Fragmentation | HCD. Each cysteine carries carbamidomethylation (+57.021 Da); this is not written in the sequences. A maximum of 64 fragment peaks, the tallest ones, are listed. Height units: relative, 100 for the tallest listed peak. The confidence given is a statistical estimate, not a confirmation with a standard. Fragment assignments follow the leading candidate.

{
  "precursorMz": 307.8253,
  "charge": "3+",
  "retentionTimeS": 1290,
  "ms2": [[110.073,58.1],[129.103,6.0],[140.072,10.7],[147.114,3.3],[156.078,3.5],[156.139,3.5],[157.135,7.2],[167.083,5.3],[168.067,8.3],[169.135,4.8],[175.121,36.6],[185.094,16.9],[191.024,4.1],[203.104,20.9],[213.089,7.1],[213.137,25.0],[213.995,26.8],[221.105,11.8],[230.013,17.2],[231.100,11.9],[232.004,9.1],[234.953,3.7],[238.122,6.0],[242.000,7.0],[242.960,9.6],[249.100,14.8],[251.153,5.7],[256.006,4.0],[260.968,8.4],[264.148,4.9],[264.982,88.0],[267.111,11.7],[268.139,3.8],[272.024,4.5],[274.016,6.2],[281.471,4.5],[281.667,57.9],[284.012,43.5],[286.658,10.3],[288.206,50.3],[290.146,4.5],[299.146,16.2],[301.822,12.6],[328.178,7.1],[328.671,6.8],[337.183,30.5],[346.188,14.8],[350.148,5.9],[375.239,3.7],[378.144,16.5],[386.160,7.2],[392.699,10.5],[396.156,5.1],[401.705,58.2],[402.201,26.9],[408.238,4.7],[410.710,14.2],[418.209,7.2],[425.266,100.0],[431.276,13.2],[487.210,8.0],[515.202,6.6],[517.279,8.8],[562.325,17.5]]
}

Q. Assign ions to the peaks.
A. y1 +R = 175.121, y2 +L = 288.206, y3 +H = 425.266, y3(2+) = 213.137, y4 +H = 562.325, y4(2+) = 281.667, y5(2+) +E = 346.188, y6(2+) +E = 410.710, b2 +TE = 231.100, y3-NH3 = 408.238, y5-H2O(2+) = 337.183, y6-H2O(2+) = 401.705, y6-NH3(2+) = 402.201, b2-H2O = 213.089, a2 = 203.104, prec-H2O(3+) = 301.822, internal-EH-H2O = 249.100, internal-HL = 251.153, internal-EH = 267.111, internal-EEH-H2O = 378.144, internal-EEH = 396.156, imm. H = 110.073

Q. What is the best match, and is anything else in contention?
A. TEEHHLR (confident, 99%)

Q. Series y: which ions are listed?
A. y1, y2, y3, y4, y5 and y6.